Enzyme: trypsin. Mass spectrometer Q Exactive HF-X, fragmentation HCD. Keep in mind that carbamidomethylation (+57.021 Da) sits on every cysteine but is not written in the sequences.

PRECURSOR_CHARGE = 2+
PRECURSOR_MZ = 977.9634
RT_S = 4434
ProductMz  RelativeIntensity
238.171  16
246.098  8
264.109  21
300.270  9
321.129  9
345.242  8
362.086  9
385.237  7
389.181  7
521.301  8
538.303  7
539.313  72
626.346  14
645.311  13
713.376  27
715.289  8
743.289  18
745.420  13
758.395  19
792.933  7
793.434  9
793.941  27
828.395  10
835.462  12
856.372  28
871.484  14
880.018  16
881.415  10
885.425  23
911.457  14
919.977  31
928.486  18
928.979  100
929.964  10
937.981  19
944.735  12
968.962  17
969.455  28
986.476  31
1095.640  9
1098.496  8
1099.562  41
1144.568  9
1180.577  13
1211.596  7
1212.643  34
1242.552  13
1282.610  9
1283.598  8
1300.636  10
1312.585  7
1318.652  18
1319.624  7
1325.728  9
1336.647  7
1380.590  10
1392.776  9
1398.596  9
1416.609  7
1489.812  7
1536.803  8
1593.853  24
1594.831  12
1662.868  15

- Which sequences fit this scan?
  HGS(+79.97)GPNIILTGDSSPGFSK(+4.03) (prob. 98%)

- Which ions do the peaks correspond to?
  238.171: y2, 385.237: y3, 539.313: y5, 626.346: y6, 713.376: y7, 828.395: y8, 885.425: y9, 986.476: y10, 1099.562: y11, 1212.643: y12, 1325.728: y13, 1593.853: y16, 362.086: b3, 743.289: b7, 856.372: b8, 969.455: b9, 1242.552: b12, 1416.609: b14, 521.301: y5-18, 1662.868: y17-98, 264.109: b3-98, 321.129: b4-98, 645.311: b7-98, 758.395: b8-98, 871.484: b9-98, 1144.568: b12-98, 1318.652: b14-98, 1398.596: b14-18, 715.289: a7, 928.979: precursor-98^2, 968.962: precursor-18^2, 389.181: internal-SPGF

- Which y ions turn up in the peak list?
  y2, y3, y5, y6, y7, y8, y9, y10, y11, y12, y13 and y16.

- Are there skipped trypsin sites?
  No site was missed.